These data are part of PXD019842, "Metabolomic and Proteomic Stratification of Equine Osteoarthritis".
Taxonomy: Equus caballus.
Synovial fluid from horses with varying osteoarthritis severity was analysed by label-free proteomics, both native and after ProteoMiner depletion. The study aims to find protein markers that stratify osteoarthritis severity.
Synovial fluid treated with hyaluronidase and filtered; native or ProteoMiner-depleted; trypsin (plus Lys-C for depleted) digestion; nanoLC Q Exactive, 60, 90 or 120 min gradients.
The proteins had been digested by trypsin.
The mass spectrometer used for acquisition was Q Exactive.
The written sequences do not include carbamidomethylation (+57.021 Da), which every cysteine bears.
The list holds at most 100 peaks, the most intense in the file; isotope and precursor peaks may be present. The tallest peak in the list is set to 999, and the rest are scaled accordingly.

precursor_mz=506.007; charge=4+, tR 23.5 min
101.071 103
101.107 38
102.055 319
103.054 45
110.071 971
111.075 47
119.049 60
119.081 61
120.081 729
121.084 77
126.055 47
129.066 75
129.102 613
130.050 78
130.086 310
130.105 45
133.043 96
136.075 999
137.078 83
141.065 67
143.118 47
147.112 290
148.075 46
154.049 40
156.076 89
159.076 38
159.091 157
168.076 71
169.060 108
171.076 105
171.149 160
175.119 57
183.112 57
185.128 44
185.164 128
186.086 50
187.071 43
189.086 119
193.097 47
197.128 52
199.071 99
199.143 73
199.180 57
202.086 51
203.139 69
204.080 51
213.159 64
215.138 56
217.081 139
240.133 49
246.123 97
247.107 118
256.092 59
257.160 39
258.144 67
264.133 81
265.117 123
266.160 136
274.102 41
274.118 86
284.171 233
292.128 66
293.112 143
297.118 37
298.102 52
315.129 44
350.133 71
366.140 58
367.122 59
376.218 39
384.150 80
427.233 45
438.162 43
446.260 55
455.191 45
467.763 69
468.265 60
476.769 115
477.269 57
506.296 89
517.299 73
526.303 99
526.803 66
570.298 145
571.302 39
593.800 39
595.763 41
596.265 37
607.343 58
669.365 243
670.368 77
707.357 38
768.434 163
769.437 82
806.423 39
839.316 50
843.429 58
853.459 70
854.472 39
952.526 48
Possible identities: {"QYYEGSEIVVAGRVADHK": 0.90}
Modified residues: none | Formula: C89H137N25O29 | Calculated mass: 2020.0014 Da | Explained intensity: 49% | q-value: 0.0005 | Protein: Inter-alpha-trypsin inhibitor heavy chain H1 (ITIH1, A0A9L0S1S1) | Protein positions: 501-518 | Residues whose order the peaks leave open: Q1-Y2, E4-I8, A11-D16
Peak identities: [(147.11, "y1"), (284.17, "y2"), (853.46, "y8"), (427.23, "y8^2"), (952.53, "y9"), (476.77, "y9^2"), (526.30, "y10^2"), (292.13, "b2"), (455.19, "b3"), (129.10, "y1-18"), (130.09, "y1-17"), (266.16, "y2-18"), (467.76, "y9-18^2"), (517.30, "y10-18^2"), (274.12, "b2-18"), (438.16, "b3-17"), (839.32, "b7-18"), (101.07, "a1"), (264.13, "a2"), (256.09, "int(EGS-18)"), (274.10, "int(EGS)"), (350.13, "int(YEG)"), (101.11, "Imm-K"), (102.06, "Imm-E"), (110.07, "Imm-H"), (136.08, "Imm-Y"), (111.08, "Imm-H isotope"), (130.11, "y1-18 isotope"), (137.08, "Imm-Y isotope"), (468.27, "y9-18^2 isotope"), (477.27, "y9^2 isotope"), (526.80, "y10^2 isotope")]